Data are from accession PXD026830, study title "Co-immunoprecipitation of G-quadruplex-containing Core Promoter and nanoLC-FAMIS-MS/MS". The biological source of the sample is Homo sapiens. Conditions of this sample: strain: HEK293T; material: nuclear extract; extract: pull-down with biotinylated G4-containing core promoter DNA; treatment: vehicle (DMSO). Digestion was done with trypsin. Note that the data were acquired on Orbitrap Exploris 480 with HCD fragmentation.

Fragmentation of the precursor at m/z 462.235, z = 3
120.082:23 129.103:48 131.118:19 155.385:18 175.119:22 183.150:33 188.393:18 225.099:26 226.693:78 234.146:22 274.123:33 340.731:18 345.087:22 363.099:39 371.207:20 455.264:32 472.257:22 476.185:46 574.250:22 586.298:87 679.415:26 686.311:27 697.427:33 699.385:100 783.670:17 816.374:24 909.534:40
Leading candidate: IC[+57.0215]SDPLINTHSK (confidence 0.99)
Formula: C58H97N17O20S
Calculated mass: 1383.6816 Da
Share of listed intensity explained: 54%
Bonds covered: 7 of 11
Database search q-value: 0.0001
Protein: Histone-lysine N-methyltransferase, H3 lysine-36 specific (NSD1, Q96L73)
Taxon: Homo sapiens
Assigned peaks: 129.103 y1-H2O, 225.099 internal HS, 234.146 y2, 274.123 b2, 345.087 internal C[+57.0215]SD-H2O, 363.099 internal C[+57.0215]SD, 371.207 y3, 455.264 y8 2+, 472.257 y4, 476.185 b4, 586.298 y5, 699.385 y6